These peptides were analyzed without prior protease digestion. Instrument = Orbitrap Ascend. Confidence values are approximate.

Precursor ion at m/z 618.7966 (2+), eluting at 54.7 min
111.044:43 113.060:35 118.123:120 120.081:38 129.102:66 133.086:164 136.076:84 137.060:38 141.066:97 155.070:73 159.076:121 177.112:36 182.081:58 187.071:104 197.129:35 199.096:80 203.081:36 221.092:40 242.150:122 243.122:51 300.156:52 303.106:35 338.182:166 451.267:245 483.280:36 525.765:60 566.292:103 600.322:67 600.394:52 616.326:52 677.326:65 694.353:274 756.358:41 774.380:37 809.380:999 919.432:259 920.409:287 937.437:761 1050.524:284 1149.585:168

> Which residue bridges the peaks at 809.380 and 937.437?
The two peaks differ by 128.057; this matches glutamine (Q), residue mass 128.059.

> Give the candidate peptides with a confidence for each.
#1 GEIQDQDLRY	0.99

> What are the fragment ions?
182.081 y1 | 338.182 y2 | 451.267 y3 | 566.292 y4 | 694.353 y5 | 809.380 y6 | 937.437 y7 | 1050.524 y8 | 525.765 y8²⁺ | 187.071 b2 | 300.156 b3 | 677.326 y5-NH3 | 919.432 y7-H2O | 920.409 y7-NH3 | 159.076 a2 | 242.150 internal IQ | 136.076 Imm-Y

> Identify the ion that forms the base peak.
Identity of m/z 809.380: y6 - the last 6 residues (DQDLRY), charge 1+.

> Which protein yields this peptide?
Centrosome-associated protein CEP250 (CEP250, Q9BV73), residues 2024 to 2033.